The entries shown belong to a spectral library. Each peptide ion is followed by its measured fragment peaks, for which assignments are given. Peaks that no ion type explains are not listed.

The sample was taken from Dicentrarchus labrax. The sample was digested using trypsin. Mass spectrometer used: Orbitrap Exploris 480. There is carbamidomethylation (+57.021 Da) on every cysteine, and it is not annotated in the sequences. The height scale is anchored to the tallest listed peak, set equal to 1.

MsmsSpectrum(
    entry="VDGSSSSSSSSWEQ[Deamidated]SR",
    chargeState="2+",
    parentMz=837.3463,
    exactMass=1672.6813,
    mz_array=[145.061,147.076,157.061,173.055,175.071,175.119,187.107,214.082,215.102,232.092,242.077,260.087,262.151,272.123,341.146,347.118,359.156,391.193,428.177,446.188,515.211,520.236,602.241,706.313,776.303,793.346,880.378,949.393,967.411,1036.434,1037.418,1054.442,1123.459,1141.474,1210.497,1228.506,1297.530,1315.537,1402.568,1459.589,1574.623],
    intensity_array=[0.07,0.03,0.08,0.05,0.07,0.14,0.20,0.14,0.43,0.06,0.10,0.13,0.35,0.27,0.14,0.05,0.12,0.23,0.14,0.04,0.05,0.28,0.03,0.25,0.04,0.41,0.51,0.05,0.74,0.06,0.04,0.93,0.08,1.00,0.10,0.91,0.07,0.73,0.13,0.27,0.14],
    assignment=["int(GS)","int(SS-CO)","int(SS-H2O)","int(DG)","int(SS)","y1+","a2+","int(GSS-H2O)","b2+","int(GSS)","int(DGS-H2O)","int(DGS)","y2+","b3+","b4-H2O+","int(DGSS)","b4+","y3+","b5-H2O+","b5+","b6-H2O+","y4+","b7-H2O+","y5+","b9-H2O+","y6+","y7+","y8-H2O+","y8+","y9-H2O+","y9-NH3+","y9+","y10-H2O+","y10+","y11-H2O+","y11+","y12-H2O+","y12+","y13+","y14+","y15+"]
)
ID confidence: 99%